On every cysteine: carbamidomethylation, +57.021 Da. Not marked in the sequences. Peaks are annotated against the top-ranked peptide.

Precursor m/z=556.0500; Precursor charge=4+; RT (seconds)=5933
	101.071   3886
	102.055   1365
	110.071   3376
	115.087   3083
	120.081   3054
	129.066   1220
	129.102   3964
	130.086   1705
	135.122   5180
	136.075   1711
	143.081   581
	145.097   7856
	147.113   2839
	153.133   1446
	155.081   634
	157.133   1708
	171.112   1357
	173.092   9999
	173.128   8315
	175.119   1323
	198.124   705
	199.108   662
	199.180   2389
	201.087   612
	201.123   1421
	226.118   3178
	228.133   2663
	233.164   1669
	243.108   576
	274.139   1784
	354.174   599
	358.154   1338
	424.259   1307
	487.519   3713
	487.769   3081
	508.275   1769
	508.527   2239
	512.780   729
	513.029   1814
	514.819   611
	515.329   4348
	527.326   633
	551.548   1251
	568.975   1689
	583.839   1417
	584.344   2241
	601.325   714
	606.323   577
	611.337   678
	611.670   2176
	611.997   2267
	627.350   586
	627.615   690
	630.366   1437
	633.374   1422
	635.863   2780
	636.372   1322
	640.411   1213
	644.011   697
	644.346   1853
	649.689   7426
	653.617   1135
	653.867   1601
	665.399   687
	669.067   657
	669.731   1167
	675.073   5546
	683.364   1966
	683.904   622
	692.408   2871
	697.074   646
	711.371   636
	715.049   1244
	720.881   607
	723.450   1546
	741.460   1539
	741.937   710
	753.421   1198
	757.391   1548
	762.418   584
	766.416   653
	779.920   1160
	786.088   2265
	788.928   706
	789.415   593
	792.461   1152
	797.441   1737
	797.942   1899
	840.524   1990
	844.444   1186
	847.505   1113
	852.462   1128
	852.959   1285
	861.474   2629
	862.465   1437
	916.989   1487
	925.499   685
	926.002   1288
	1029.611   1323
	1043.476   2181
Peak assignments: 147.113 [y(1) +K], 1029.611 [y(8)], 583.839 [y(9)^2 +H], 633.374 [y(10)^2 +V], 508.275 [y(12)^3 +QE], 797.441 [y(13)^2 +A], 861.474 [y(14)^2 +Q], 925.499 [y(15)^2 +Q], 649.689 [y(16)^3 +P], 487.519 [y(16)^4], 683.364 [y(17)^3 +T], 512.780 [y(17)^4], 173.092 [b(2) +TA], 274.139 [b(3) +T], 129.102 [y(1)-H2O], 130.086 [y(1)-NH3], 753.421 [y(12)-NH3^2], 788.928 [y(13)-NH3^2], 852.462 [y(14)-H2O^2], 852.959 [y(14)-NH3^2], 916.989 [y(15)-NH3^2], 155.081 [b(2)-H2O], 145.097 [a(2)], 551.548 [p-NH3^4], 354.174 [int PQQ], 527.326 [int EKLR], 101.071 [imm(Q)], 102.055 [imm(E)], 110.071 [imm(H)], 487.769 [y(16)^4+i], 513.029 [y(17)^4+i], 584.344 [y(9)^2+i], 797.942 [y(13)^2+i], 926.002 [y(15)^2+i]
First choice: TATPQQAQEVHEKLRGWLK picked at isotope +1
Match probability: 0.80

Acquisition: Organism of origin: Homo sapiens. Q-Exactive Plus LC-MS/MS proteomics of cell lysate; S1-S4 are fractions or sample sets, with 'Neg' and 'Pos' probably denoting set labels. The proteins underwent trypsin digestion. The data were collected using HCD fragmentation.